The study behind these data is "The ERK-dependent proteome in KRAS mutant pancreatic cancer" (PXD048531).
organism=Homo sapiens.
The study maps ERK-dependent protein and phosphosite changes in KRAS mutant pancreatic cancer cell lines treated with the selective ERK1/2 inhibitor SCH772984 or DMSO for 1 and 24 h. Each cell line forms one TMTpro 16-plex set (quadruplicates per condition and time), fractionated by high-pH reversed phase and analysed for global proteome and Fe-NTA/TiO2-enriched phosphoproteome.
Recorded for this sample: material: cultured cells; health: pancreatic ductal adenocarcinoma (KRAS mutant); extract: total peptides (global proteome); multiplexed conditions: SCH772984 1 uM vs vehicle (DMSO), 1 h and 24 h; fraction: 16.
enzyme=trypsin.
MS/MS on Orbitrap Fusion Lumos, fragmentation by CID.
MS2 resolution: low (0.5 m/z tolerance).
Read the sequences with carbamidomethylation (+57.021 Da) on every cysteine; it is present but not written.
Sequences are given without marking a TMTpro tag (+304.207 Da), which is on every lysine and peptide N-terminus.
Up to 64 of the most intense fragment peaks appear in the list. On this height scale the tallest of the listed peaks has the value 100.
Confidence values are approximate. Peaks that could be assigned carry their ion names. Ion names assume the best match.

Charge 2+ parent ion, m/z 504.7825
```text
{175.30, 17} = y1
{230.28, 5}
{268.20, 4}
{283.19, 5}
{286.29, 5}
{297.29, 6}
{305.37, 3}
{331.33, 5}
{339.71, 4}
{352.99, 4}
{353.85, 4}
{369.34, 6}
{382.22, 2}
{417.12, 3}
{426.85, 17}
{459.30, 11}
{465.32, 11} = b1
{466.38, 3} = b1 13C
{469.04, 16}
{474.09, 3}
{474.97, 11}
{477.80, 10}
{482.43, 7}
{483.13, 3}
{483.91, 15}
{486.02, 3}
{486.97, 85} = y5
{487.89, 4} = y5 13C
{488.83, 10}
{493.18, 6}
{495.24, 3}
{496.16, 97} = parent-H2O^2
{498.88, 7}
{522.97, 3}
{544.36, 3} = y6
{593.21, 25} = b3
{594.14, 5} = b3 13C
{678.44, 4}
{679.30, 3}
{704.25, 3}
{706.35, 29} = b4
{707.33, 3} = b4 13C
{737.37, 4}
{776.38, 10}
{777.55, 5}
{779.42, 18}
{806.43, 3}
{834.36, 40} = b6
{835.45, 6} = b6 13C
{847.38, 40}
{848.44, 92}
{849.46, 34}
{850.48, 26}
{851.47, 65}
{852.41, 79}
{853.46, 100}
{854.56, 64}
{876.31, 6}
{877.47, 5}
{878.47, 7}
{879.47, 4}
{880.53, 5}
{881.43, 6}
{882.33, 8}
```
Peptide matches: {"CGALAGR": "95%"}
PTMs: only the fixed ones | Elemental formula: C35[13C]7H74N12[15N]2O12S | Protein's organism: Homo sapiens | Observed mass: 1007.550 Da | Residues the ladder does not order: A5-G6